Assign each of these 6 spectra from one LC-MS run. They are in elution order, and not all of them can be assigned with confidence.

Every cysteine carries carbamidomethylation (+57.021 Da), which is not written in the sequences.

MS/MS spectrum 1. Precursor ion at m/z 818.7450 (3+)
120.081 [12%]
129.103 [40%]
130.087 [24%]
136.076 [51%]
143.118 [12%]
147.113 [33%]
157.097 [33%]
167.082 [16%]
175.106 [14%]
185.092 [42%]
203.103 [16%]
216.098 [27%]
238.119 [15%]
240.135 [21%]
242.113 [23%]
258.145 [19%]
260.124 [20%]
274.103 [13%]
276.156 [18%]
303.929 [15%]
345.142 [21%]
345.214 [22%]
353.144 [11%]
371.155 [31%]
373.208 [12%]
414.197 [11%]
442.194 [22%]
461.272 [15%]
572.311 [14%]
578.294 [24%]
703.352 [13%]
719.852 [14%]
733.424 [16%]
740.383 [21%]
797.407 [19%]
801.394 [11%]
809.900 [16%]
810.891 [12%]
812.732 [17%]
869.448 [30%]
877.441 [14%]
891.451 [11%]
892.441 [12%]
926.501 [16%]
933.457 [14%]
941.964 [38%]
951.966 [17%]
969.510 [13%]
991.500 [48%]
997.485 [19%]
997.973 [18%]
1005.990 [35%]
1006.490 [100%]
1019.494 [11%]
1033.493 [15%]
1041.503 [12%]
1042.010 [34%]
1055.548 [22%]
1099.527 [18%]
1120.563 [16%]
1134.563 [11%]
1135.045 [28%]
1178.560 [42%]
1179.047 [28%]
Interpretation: TNEKVELQELN[Deamidated]DRFANYIEK
Estimated confidence: 75%
Other possibilities: TNEKVELQELNDRFAN[Deamidated]YIEK 10%; TNEKVELQ[Deamidated]ELNDRFANYIEK 10%
Same sequence; the site is what is uncertain.
Taxon: Mus musculus
Fragment assignments (first sequence):
120.081 [12%] [F immonium]
129.103 [40%] [y1-H2O]
130.087 [24%] [y1-NH3]
136.076 [51%] [Y immonium]
143.118 [12%] [unknown]
147.113 [33%] [y1]
157.097 [33%] [unknown]
167.082 [16%] [unknown]
175.106 [14%] [unknown]
185.092 [42%] [unknown]
203.103 [16%] [unknown]
216.098 [27%] [b2]
238.119 [15%] [unknown]
240.135 [21%] [unknown]
242.113 [23%] [unknown]
258.145 [19%] [y2-H2O]
260.124 [20%] [unknown]
274.103 [13%] [unknown]
276.156 [18%] [y2]
303.929 [15%] [unknown]
345.142 [21%] [b3]
345.214 [22%] [unknown]
353.144 [11%] [unknown]
371.155 [31%] [unknown]
373.208 [12%] [unknown]
414.197 [11%] [unknown]
442.194 [22%] [unknown]
461.272 [15%] [unknown]
572.311 [14%] [b5]
578.294 [24%] [y9++]
703.352 [13%] [unknown]
719.852 [14%] [unknown]
733.424 [16%] [unknown]
740.383 [21%] [unknown]
797.407 [19%] [b7-NH3]
801.394 [11%] [unknown]
809.900 [16%] [unknown]
810.891 [12%] [unknown]
812.732 [17%] [unknown]
869.448 [30%] [unknown]
877.441 [14%] [y14++]
891.451 [11%] [unknown]
892.441 [12%] [unknown]
926.501 [16%] [unknown]
933.457 [14%] [y15-NH3++]
941.964 [38%] [y15++]
951.966 [17%] [b16++]
969.510 [13%] [unknown]
991.500 [48%] [y16++]
997.485 [19%] [unknown]
997.973 [18%] [unknown]
1005.990 [35%] [unknown]
1006.490 [100%] [unknown]
1019.494 [11%] [unknown]
1033.493 [15%] [b17++]
1041.503 [12%] [unknown]
1042.010 [34%] [unknown]
1055.548 [22%] [y17++]
1099.527 [18%] [unknown]
1120.563 [16%] [unknown]
1134.563 [11%] [unknown]
1135.045 [28%] [unknown]
1178.560 [42%] [unknown]
1179.047 [28%] [unknown]

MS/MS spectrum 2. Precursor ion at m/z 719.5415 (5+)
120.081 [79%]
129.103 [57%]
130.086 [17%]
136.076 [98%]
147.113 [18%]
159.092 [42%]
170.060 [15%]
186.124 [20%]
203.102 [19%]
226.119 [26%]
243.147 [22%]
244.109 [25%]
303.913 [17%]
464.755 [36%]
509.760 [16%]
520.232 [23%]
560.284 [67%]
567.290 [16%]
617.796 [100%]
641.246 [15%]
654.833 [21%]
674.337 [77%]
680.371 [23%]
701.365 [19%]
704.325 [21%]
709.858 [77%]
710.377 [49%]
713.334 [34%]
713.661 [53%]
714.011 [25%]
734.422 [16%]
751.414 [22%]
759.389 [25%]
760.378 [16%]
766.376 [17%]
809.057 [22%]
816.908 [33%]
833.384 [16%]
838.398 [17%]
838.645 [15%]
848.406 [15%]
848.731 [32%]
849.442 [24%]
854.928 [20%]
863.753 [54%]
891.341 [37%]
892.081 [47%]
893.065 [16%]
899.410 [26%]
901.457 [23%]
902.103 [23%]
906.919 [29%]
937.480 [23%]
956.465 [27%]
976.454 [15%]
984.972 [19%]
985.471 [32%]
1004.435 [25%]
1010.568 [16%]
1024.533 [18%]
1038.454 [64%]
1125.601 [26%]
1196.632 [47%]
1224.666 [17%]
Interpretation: CHGSQASYLFQQDKFYDVALDTGDKVVQCGR selected as M+1
Estimated confidence: 90%
Other possibilities: none close
Formula: C155H234N44O51S2 | Matched intensity: 42% | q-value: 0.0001 | Taxon: Mus musculus | Residues whose order the peaks leave open: C1-A6, S7-Y8, F10-F15, G23-V27, Q28-R31
Fragment assignments:
120.081 [79%] [F immonium]
129.103 [57%] [unknown]
130.086 [17%] [unknown]
136.076 [98%] [Y immonium]
147.113 [18%] [unknown]
159.092 [42%] [unknown]
170.060 [15%] [unknown]
186.124 [20%] [unknown]
203.102 [19%] [unknown]
226.119 [26%] [unknown]
243.147 [22%] [unknown]
244.109 [25%] [unknown]
303.913 [17%] [unknown]
464.755 [36%] [unknown]
509.760 [16%] [y9++]
520.232 [23%] [y4]
560.284 [67%] [y10++]
567.290 [16%] [unknown]
617.796 [100%] [y11++]
641.246 [15%] [b6]
654.833 [21%] [unknown]
674.337 [77%] [y12++]
680.371 [23%] [unknown]
701.365 [19%] [unknown]
704.325 [21%] [unknown]
709.858 [77%] [y13++]
710.377 [49%] [unknown]
713.334 [34%] [unknown]
713.661 [53%] [unknown]
714.011 [25%] [unknown]
734.422 [16%] [unknown]
751.414 [22%] [unknown]
759.389 [25%] [y14++]
760.378 [16%] [unknown]
766.376 [17%] [unknown]
809.057 [22%] [unknown]
816.908 [33%] [y15++]
833.384 [16%] [unknown]
838.398 [17%] [unknown]
838.645 [15%] [unknown]
848.406 [15%] [unknown]
848.731 [32%] [unknown]
849.442 [24%] [unknown]
854.928 [20%] [unknown]
863.753 [54%] [y22+++]
891.341 [37%] [b8]
892.081 [47%] [unknown]
893.065 [16%] [unknown]
899.410 [26%] [b15++]
901.457 [23%] [y23+++]
902.103 [23%] [unknown]
906.919 [29%] [unknown]
937.480 [23%] [unknown]
956.465 [27%] [unknown]
976.454 [15%] [unknown]
984.972 [19%] [unknown]
985.471 [32%] [unknown]
1004.435 [25%] [b9]
1010.568 [16%] [unknown]
1024.533 [18%] [unknown]
1038.454 [64%] [b17++]
1125.601 [26%] [unknown]
1196.632 [47%] [unknown]
1224.666 [17%] [unknown]

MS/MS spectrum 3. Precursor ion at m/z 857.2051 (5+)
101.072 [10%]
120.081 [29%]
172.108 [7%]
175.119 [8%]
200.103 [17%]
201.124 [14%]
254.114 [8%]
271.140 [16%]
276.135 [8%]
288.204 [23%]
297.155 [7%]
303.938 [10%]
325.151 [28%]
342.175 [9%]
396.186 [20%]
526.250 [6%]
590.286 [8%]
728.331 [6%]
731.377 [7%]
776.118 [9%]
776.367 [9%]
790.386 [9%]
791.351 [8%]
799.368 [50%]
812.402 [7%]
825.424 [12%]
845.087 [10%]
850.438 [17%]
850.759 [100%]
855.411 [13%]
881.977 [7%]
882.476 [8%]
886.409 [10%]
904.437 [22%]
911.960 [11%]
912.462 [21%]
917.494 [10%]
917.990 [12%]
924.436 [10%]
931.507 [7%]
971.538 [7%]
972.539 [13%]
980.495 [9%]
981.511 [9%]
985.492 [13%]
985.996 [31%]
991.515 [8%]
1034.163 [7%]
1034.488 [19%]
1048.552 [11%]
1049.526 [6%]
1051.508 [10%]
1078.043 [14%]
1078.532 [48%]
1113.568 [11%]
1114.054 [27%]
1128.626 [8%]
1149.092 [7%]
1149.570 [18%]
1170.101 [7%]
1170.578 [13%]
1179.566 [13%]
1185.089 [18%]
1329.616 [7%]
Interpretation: FRCPETLFQPSFIGMESAGIHETTYNSIM[Oxidation]KCDIDIR selected as M+2
Estimated confidence: 30%
Other possibilities: FRCPETLFQPSFIGMESAGIHETTYN[Deamidated]SIM[Oxidation]KCDIDIR selected as M+1 15%; FRCPETLFQPSFIGM[Oxidation]ESAGIHETTYNSIMKCDIDIR selected as M+2 10%; anything else 45%
Fragment assignments (first sequence):
101.072 [10%] [Q immonium]
120.081 [29%] [F immonium]
172.108 [7%] [unknown]
175.119 [8%] [y1]
200.103 [17%] [unknown]
201.124 [14%] [unknown]
254.114 [8%] [unknown]
271.140 [16%] [unknown]
276.135 [8%] [unknown]
288.204 [23%] [y2]
297.155 [7%] [unknown]
303.938 [10%] [unknown]
325.151 [28%] [unknown]
342.175 [9%] [unknown]
396.186 [20%] [b6++]
526.250 [6%] [b8++]
590.286 [8%] [b9++]
728.331 [6%] [unknown]
731.377 [7%] [unknown]
776.118 [9%] [unknown]
776.367 [9%] [unknown]
790.386 [9%] [unknown]
791.351 [8%] [b6]
799.368 [50%] [unknown]
812.402 [7%] [b13++]
825.424 [12%] [unknown]
845.087 [10%] [unknown]
850.438 [17%] [unknown]
850.759 [100%] [unknown]
855.411 [13%] [unknown]
881.977 [7%] [unknown]
882.476 [8%] [unknown]
886.409 [10%] [y23+++]
904.437 [22%] [b7]
911.960 [11%] [unknown]
912.462 [21%] [unknown]
917.494 [10%] [unknown]
917.990 [12%] [unknown]
924.436 [10%] [unknown]
931.507 [7%] [unknown]
971.538 [7%] [unknown]
972.539 [13%] [unknown]
980.495 [9%] [unknown]
981.511 [9%] [unknown]
985.492 [13%] [unknown]
985.996 [31%] [unknown]
991.515 [8%] [unknown]
1034.163 [7%] [unknown]
1034.488 [19%] [b27+++]
1048.552 [11%] [unknown]
1049.526 [6%] [unknown]
1051.508 [10%] [b8]
1078.043 [14%] [unknown]
1078.532 [48%] [unknown]
1113.568 [11%] [unknown]
1114.054 [27%] [unknown]
1128.626 [8%] [unknown]
1149.092 [7%] [unknown]
1149.570 [18%] [unknown]
1170.101 [7%] [unknown]
1170.578 [13%] [unknown]
1179.566 [13%] [b9]
1185.089 [18%] [unknown]
1329.616 [7%] [unknown]

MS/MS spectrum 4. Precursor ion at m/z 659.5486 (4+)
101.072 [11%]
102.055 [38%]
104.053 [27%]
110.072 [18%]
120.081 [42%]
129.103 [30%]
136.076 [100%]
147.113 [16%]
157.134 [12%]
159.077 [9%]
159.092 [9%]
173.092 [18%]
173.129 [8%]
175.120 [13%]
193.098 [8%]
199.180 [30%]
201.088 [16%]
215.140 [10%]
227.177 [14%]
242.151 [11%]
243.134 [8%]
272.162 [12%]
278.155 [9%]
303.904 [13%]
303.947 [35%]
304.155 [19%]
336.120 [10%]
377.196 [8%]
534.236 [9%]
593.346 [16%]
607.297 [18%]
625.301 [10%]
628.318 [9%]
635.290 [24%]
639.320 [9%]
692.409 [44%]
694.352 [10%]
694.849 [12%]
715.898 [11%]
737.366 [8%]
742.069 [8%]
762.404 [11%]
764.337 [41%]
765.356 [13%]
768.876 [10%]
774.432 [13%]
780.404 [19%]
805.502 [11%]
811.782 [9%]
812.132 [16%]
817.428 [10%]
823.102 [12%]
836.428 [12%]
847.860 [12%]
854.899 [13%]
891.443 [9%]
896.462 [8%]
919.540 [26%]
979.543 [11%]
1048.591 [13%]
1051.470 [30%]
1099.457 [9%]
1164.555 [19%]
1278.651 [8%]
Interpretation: MVHN[Ammonia-loss]GIEYGDMQLICEAYHLMK
Estimated confidence: 70%
Other possibilities: anything else 30%
Fragment assignments:
101.072 [11%] [Q immonium]
102.055 [38%] [E immonium]
104.053 [27%] [M immonium]
110.072 [18%] [H immonium]
120.081 [42%] [unknown]
129.103 [30%] [y1-H2O]
136.076 [100%] [Y immonium]
147.113 [16%] [y1]
157.134 [12%] [unknown]
159.077 [9%] [unknown]
159.092 [9%] [unknown]
173.092 [18%] [unknown]
173.129 [8%] [unknown]
175.120 [13%] [unknown]
193.098 [8%] [unknown]
199.180 [30%] [unknown]
201.088 [16%] [unknown]
215.140 [10%] [unknown]
227.177 [14%] [unknown]
242.151 [11%] [unknown]
243.134 [8%] [unknown]
272.162 [12%] [unknown]
278.155 [9%] [y2]
303.904 [13%] [unknown]
303.947 [35%] [unknown]
304.155 [19%] [unknown]
336.120 [10%] [YGD internal]
377.196 [8%] [unknown]
534.236 [9%] [unknown]
593.346 [16%] [unknown]
607.297 [18%] [unknown]
625.301 [10%] [unknown]
628.318 [9%] [unknown]
635.290 [24%] [b6]
639.320 [9%] [y10++]
692.409 [44%] [unknown]
694.352 [10%] [y11-H2O++]
694.849 [12%] [y11-NH3++]
715.898 [11%] [unknown]
737.366 [8%] [unknown]
742.069 [8%] [unknown]
762.404 [11%] [y6]
764.337 [41%] [b7]
765.356 [13%] [unknown]
768.876 [10%] [y12++]
774.432 [13%] [unknown]
780.404 [19%] [unknown]
805.502 [11%] [unknown]
811.782 [9%] [unknown]
812.132 [16%] [unknown]
817.428 [10%] [unknown]
823.102 [12%] [unknown]
836.428 [12%] [unknown]
847.860 [12%] [unknown]
854.899 [13%] [y14++]
891.443 [9%] [y7]
896.462 [8%] [unknown]
919.540 [26%] [unknown]
979.543 [11%] [unknown]
1048.591 [13%] [unknown]
1051.470 [30%] [y8]
1099.457 [9%] [b10]
1164.555 [19%] [y9]
1278.651 [8%] [unknown]

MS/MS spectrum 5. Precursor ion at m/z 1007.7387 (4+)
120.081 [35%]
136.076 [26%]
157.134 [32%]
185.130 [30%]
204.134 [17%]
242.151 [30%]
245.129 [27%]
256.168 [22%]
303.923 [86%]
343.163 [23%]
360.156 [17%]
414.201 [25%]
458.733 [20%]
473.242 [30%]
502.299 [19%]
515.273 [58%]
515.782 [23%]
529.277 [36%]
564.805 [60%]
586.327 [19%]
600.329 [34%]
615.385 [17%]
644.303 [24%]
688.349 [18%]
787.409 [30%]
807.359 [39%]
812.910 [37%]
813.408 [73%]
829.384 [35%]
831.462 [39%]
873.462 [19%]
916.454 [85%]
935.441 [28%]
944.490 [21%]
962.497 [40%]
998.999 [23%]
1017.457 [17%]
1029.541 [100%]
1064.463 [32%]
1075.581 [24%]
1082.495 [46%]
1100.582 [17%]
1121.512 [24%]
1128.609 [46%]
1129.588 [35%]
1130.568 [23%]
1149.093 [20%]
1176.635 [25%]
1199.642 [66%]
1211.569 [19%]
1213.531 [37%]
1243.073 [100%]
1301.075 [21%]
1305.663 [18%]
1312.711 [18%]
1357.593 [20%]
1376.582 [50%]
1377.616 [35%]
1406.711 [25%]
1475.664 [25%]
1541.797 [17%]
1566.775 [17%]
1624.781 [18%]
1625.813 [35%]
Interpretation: AAICSGKVEIVAINDPFIDLNYM[Oxidation]VYMFQYDSTHGK selected as M+2
Estimated confidence: 95%
Other possibilities: AAICSGKVEIVAINDP[Oxidation]FIDLNYMVYMFQYDSTHGK selected as M+2 5%
Same sequence; the site is what is uncertain.
Formula: C181H273N43O55S3 | Matched intensity: 60% | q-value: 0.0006 | Residues whose order the peaks leave open: A1-I3, C4-K7, N14-D15, P16-I18, D19-M23, F27-Q28, S31-H33, G34-K35
Fragment assignments (first sequence):
120.081 [35%] [F immonium]
136.076 [26%] [Y immonium]
157.134 [32%] [AI-CO internal]
185.130 [30%] [AI internal]
204.134 [17%] [y2]
242.151 [30%] [unknown]
245.129 [27%] [PF internal]
256.168 [22%] [b3]
303.923 [86%] [unknown]
343.163 [23%] [IND internal]
360.156 [17%] [DPF internal]
414.201 [25%] [AIND internal]
458.733 [20%] [b9++]
473.242 [30%] [DPFI internal]
502.299 [19%] [unknown]
515.273 [58%] [b10++]
515.782 [23%] [unknown]
529.277 [36%] [y5]
564.805 [60%] [b11++]
586.327 [19%] [PFIDL internal]
600.329 [34%] [b12++]
615.385 [17%] [unknown]
644.303 [24%] [y6]
688.349 [18%] [b7]
787.409 [30%] [b8]
807.359 [39%] [y7]
812.910 [37%] [unknown]
813.408 [73%] [unknown]
829.384 [35%] [unknown]
831.462 [39%] [unknown]
873.462 [19%] [unknown]
916.454 [85%] [b9]
935.441 [28%] [unknown]
944.490 [21%] [unknown]
962.497 [40%] [unknown]
998.999 [23%] [b19-NH3++]
1017.457 [17%] [unknown]
1029.541 [100%] [b10]
1064.463 [32%] [y17++]
1075.581 [24%] [unknown]
1082.495 [46%] [y9]
1100.582 [17%] [unknown]
1121.512 [24%] [unknown]
1128.609 [46%] [b11]
1129.588 [35%] [unknown]
1130.568 [23%] [unknown]
1149.093 [20%] [unknown]
1176.635 [25%] [unknown]
1199.642 [66%] [b12]
1211.569 [19%] [unknown]
1213.531 [37%] [y10]
1243.073 [100%] [y20++]
1301.075 [21%] [unknown]
1305.663 [18%] [unknown]
1312.711 [18%] [b13]
1357.593 [20%] [y22++]
1376.582 [50%] [y11]
1377.616 [35%] [unknown]
1406.711 [25%] [unknown]
1475.664 [25%] [y12]
1541.797 [17%] [b15]
1566.775 [17%] [unknown]
1624.781 [18%] [unknown]
1625.813 [35%] [unknown]

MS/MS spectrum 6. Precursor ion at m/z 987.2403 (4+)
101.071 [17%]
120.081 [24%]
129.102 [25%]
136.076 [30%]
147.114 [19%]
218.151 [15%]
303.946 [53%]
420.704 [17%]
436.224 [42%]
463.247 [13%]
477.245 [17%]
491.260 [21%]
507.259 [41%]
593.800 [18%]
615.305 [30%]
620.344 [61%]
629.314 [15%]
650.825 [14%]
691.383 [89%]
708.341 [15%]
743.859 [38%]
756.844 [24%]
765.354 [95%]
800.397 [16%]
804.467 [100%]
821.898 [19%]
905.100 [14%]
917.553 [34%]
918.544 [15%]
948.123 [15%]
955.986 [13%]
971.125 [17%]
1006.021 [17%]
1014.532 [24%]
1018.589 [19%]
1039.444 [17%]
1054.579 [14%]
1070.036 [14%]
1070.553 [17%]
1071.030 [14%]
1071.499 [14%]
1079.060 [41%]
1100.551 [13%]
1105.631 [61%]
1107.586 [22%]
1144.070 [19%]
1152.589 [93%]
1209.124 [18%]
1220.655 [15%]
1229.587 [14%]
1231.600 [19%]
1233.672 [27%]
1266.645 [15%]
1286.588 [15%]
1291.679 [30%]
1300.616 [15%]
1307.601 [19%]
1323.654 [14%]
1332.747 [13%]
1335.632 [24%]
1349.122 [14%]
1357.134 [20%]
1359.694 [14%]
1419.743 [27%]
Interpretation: YGVK[Carbamyl]PHDIFEANDLFENTNHTQVQSTLLALASMAK
Estimated confidence: 35%
Other possibilities: [Carbamyl]-YGVKPHDIFEANDLFENTNHTQVQSTLLALASMAK 20%; anything else 45%
Same sequence; the site is what is uncertain.
Fragment assignments (first sequence):
101.071 [17%] [Q immonium]
120.081 [24%] [F immonium]
129.102 [25%] [y1-H2O]
136.076 [30%] [Y immonium]
147.114 [19%] [y1]
218.151 [15%] [y2]
303.946 [53%] [unknown]
420.704 [17%] [b7++]
436.224 [42%] [y4]
463.247 [13%] [unknown]
477.245 [17%] [b8++]
491.260 [21%] [b4]
507.259 [41%] [y5]
593.800 [18%] [unknown]
615.305 [30%] [b10++]
620.344 [61%] [y6]
629.314 [15%] [unknown]
650.825 [14%] [b11++]
691.383 [89%] [y7]
708.341 [15%] [b6-NH3]
743.859 [38%] [unknown]
756.844 [24%] [b13-NH3++]
765.354 [95%] [b13++]
800.397 [16%] [unknown]
804.467 [100%] [y8]
821.898 [19%] [b14++]
905.100 [14%] [b23+++]
917.553 [34%] [y9]
918.544 [15%] [unknown]
948.123 [15%] [unknown]
955.986 [13%] [unknown]
971.125 [17%] [unknown]
1006.021 [17%] [y19-NH3++]
1014.532 [24%] [y19++]
1018.589 [19%] [y10]
1039.444 [17%] [unknown]
1054.579 [14%] [unknown]
1070.036 [14%] [y20-H2O++]
1070.553 [17%] [y20-NH3++]
1071.030 [14%] [unknown]
1071.499 [14%] [unknown]
1079.060 [41%] [y20++]
1100.551 [13%] [b9]
1105.631 [61%] [y11]
1107.586 [22%] [unknown]
1144.070 [19%] [y21-NH3++]
1152.589 [93%] [y21++]
1209.124 [18%] [y22++]
1220.655 [15%] [unknown]
1229.587 [14%] [b10]
1231.600 [19%] [unknown]
1233.672 [27%] [y12]
1266.645 [15%] [y23++]
1286.588 [15%] [unknown]
1291.679 [30%] [unknown]
1300.616 [15%] [b11]
1307.601 [19%] [b22++]
1323.654 [14%] [y24++]
1332.747 [13%] [y13]
1335.632 [24%] [unknown]
1349.122 [14%] [unknown]
1357.134 [20%] [b23++]
1359.694 [14%] [unknown]
1419.743 [27%] [unknown]

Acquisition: Taxon: Mus musculus. The sample: genotype: wild type; health: healthy. Protease used: trypsin. Fragmentation was carried out by HCD, with Q Exactive HF-X as the instrument.